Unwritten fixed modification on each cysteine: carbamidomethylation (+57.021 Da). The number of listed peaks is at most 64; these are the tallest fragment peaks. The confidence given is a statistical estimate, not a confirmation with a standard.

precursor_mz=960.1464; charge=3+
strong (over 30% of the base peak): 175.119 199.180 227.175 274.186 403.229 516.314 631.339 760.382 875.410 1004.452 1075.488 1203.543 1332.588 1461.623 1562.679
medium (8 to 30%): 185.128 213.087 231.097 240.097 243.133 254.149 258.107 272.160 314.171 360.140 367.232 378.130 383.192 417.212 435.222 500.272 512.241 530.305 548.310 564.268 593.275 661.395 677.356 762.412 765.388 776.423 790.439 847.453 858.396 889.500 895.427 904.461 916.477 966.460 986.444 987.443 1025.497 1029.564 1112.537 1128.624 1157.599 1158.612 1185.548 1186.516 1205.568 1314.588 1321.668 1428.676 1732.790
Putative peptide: IIYSALEVASVGLTEEQAEDEDIEVR
ID confidence: 99%
Molecular formula: C124H200N30O48 | Calculated mass: 2877.4131 Da | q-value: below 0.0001 | Protein: Dihydrolipoyl dehydrogenase (lpdA, O66945) | Position in protein: 345-370 | Precursor neutral mass: 2877.417 Da
Annotation: 175.119 y1, 274.186 y2, 403.229 y3, 516.314 y4, 631.339 y5, 760.382 y6, 875.410 y7, 1004.452 y8, 1075.488 y9, 1203.543 y10, 1332.588 y11, 1461.623 y12, 1562.679 y13, 1732.790 y15, 227.175 b2, 548.310 b5, 661.395 b6, 790.439 b7, 889.500 b8, 986.444 y8-H2O, 1186.516 y10-NH3, 593.275 y10-H2O 2+, 1314.588 y11-H2O, 1029.564 b10-H2O, 1128.624 b11-H2O, 199.180 a2, 185.128 int. AL, 213.087 int. TE-H2O, 231.097 int. TE, 240.097 int. EQ-H2O, 243.133 int. LE, 254.149 int. SAL-H2O, 258.107 int. EQ, 272.160 int. SAL, 314.171 int. ALE, 360.140 int. TEE, 435.222 int. IYSA

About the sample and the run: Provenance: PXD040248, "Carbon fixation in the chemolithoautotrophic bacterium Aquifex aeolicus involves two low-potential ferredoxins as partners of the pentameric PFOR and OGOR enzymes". The sample derives from Aquifex aeolicus. Sample conditions: strain: VF5; material: cells; medium: SME mineral medium with thiosulfate under H2/CO2; time: late exponential phase; extract: total protein extract (5% SDS), S-Trap digestion. Digestion enzyme: trypsin. Precursors were fragmented using HCD; instrument: Q Exactive.